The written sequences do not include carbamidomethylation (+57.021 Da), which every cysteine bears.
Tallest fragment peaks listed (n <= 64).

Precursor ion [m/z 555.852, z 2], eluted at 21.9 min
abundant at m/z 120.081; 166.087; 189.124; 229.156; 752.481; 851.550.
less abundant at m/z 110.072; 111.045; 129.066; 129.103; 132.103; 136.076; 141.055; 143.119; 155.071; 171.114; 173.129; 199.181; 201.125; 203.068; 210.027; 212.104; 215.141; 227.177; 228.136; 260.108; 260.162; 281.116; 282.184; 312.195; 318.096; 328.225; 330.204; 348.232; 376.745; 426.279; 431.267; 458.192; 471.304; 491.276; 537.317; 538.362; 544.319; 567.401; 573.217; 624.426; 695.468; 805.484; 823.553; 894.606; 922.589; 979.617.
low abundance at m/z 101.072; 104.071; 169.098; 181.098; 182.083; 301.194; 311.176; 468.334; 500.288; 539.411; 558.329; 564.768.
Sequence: RVIVVGAGVAGL
Posterior probability: 0.99
PTMs: none
Chemical formula: C50H91N15O13
Monoisotopic mass: 1109.6921 Da
Share of listed intensity explained: 40%
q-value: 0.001
Source protein: L-amino-acid oxidase (IL4I1, Q96RQ9)
Protein positions: 61-72
Protein's organism: Homo sapiens
Measured neutral mass: 1109.689 Da
Peptide ends: one end was not made by the enzyme
Interpreted peaks:
752.481: b8
851.550: b9
189.124: y2
823.553: a9
922.589: b10
132.103: y1
376.745: b8 2+
979.617: b11
567.401: b5
260.162: y3
695.468: b7
348.232: b7 2+
624.426: b6
426.279: b9 2+
171.114: y2-H2O
228.136: VGA internal
468.334: b4

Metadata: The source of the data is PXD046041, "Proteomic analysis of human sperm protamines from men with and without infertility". The material is from Homo sapiens. The sample: material: sperm; extract: acid-extracted protamines, gel bands of protamine 1 and 2. Protease: chymotrypsin. Instrument of acquisition: Orbitrap Fusion Lumos.